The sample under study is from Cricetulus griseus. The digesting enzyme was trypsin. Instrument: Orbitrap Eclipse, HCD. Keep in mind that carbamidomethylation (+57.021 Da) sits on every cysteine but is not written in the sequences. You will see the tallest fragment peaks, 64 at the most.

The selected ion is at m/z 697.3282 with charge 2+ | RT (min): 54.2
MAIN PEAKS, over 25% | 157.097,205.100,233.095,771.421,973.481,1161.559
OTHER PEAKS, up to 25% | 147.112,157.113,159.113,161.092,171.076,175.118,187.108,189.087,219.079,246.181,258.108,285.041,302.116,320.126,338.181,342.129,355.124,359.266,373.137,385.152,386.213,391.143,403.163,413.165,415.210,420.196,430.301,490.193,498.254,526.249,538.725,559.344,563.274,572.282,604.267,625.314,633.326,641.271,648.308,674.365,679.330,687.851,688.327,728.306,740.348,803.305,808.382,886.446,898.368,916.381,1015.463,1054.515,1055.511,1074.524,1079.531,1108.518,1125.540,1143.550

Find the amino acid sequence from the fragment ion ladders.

Given a precursor m/z of 697.3282 and a charge of 2+, the neutral mass equals 1392.642 Da.

The y series is read from the C-terminus and starts from water plus a proton (19.018):
y1 147.112: +128.094 = K
y2 246.181: +99.069 = V
y3 359.266: +113.085 = L/I
y4 430.301: +71.035 = A
y5 559.344: +129.043 = E
y6 674.365: +115.021 = D
y7 771.421: +97.056 = P
y8 886.446: +115.025 = D
y9 973.481: +87.035 = S
y10 1074.524: +101.043 = T
y11 1161.559: +87.035 = S
What remains between the final y ion and the whole peptide (MH+)? 232.09 = a gap that fits M + T (order open)

b fragments, read from the N-terminus, starting with one proton (1.007):
b2 233.095: +232.088 = a gap that fits M + T (order open)
b3 320.126: +87.031 = S

So far the sequence reads (232.088 Da)STSDPDEALVK, with masses in place of the unread parts. Each L may be isoleucine.

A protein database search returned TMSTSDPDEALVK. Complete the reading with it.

232.088: TM, 232.088 by calculation
Total: 1392.644 Da calculated, 1392.642 Da from the precursor.

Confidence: very strong, 99%
Assignments:
* 205.100 = a2
* 1161.559 = y11
* 771.421 = y7
* 233.095 = b2
* 973.481 = y9
* 1074.524 = y10
* 886.446 = y8
* 688.327 = p-18(2+)
* 559.344 = y5
* 147.112 = y1
* 320.126 = b3
* 189.087 = internal ST
* 161.092 = internal ST-28
* 302.116 = b3-18
* 171.076 = internal ST-18
* 359.266 = y3
* 526.249 = internal PDEAL
* 625.314 = internal PDEALV
* 430.301 = y4
* 246.181 = y2
* 403.163 = b4-18
* 386.213 = y7(2+)
* 1143.550 = y11-18
* 391.143 = internal STSD
* 219.079 = internal MS
* 490.193 = b5-18
* 413.165 = internal PDEA
* 342.129 = internal PDE
* 674.365 = y6
* 572.282 = y11-18(2+)